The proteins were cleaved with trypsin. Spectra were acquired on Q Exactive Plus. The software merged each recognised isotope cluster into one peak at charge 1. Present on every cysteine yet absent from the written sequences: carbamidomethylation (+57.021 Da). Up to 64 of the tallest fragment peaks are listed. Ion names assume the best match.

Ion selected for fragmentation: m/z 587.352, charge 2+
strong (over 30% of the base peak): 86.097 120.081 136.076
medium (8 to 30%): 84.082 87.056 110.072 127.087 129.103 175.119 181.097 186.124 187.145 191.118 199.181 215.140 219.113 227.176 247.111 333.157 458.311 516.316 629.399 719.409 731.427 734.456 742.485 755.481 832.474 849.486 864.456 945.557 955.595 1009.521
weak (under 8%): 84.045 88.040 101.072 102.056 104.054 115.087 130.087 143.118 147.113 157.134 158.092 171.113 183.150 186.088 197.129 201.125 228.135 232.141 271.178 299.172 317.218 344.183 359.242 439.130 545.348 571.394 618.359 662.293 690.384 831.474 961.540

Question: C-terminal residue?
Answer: K, lysine.

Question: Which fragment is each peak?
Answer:
147.113 → y1
317.218 → y3
516.316 → y5
629.399 → y6
742.485 → y7
955.595 → y9
219.113 → b2
333.157 → b3
129.103 → y1-18
130.087 → y1-17
191.118 → a2
299.172 → internal-QGI
84.045 → Imm-Q-17
84.082 → Imm-K-17
86.097 → Imm-L/I
87.056 → Imm-N
101.072 → Imm-Q
120.081 → Imm-F

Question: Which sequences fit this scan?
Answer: FANVLLAQGIK
ID confidence: very strong, 99%